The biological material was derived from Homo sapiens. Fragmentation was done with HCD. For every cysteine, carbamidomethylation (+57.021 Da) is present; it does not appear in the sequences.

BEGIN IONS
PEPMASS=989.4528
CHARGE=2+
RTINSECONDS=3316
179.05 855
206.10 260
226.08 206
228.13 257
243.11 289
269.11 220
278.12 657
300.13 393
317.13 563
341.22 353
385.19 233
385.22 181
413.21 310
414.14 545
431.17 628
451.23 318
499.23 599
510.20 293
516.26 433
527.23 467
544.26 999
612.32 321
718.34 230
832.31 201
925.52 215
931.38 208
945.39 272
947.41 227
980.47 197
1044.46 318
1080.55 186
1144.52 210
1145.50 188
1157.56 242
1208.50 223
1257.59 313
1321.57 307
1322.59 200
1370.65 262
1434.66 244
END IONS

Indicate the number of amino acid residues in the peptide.
Length: 17 residues.

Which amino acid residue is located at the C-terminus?
Cysteine (C)

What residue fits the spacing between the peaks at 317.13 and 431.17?
The match is asparagine (N): gap 114.04, residue mass 114.04.

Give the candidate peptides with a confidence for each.
1. MGQNLILNM[Oxidation]NDHGFVVC (confident)

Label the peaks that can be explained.
y1 (179.05), y2 (278.12), y6 (718.34), y8 (947.41), y10 (1208.50), y11 (1321.57), y12 (1434.66), b3 (317.13), b4 (431.17), b5 (544.26), y12-CH4SO (1370.65), b4-NH3 (414.14), b5-NH3 (527.23), a5 (516.26), NL internal (228.13), QN internal (243.11), GQN internal (300.13), NLI internal (341.22), GQNL internal (413.21)

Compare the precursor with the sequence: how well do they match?
Computed m/z 989.4526, giving +0.2 ppm error.

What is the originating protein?
6-phosphogluconate dehydrogenase, decarboxylating (PGD, P52209), residues 14 to 30.

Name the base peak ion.
m/z 544.26 is due to b5, that is, the first 5 residues (MGQNL), charge 1+.

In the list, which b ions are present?
b3, b4 and b5.